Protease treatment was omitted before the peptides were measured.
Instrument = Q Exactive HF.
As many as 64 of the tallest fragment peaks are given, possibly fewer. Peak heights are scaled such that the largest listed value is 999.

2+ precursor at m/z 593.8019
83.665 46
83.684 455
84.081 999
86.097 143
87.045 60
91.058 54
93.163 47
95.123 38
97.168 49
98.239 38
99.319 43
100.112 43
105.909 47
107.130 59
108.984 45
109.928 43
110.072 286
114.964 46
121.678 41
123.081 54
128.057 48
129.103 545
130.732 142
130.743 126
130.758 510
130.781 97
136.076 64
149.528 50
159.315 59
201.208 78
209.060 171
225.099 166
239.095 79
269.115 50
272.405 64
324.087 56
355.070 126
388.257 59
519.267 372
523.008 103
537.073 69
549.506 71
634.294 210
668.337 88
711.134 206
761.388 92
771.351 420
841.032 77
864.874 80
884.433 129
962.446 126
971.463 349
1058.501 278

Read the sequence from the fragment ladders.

The precursor's neutral mass is 1185.589 Da, given m/z 593.8019 and charge 2+.

The y ladder begins at 19.018 (water plus a proton) and is read from the C-terminus:
y? 519.267: +500.249 = residues left unassigned
y? 634.294: +115.027 = D
y? 771.351: +137.057 = H
y? 884.433: +113.082 = L/I
y? 971.463: +87.030 = S
y? 1058.501: +87.038 = S
From the last y ion to the intact peptide (MH+): 128.10 = K

Together the steps give KSSLHD[500.249 Da], with each open stretch written as its mass. L stands for leucine or isoleucine, which have the same mass.

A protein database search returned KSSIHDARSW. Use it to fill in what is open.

500.249 Da is ARSW, whose residues add up to 500.250.
Peptide mass: 1185.589 Da (calculated).

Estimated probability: 0.99
Matched peaks: 519.267 (y4), 634.294 (y5), 771.351 (y6), 884.433 (y7), 971.463 (y8), 1058.501 (y9), 668.337 (b6), 84.081 (imm. K-NH3), 86.097 (imm. L/I), 110.072 (imm. H)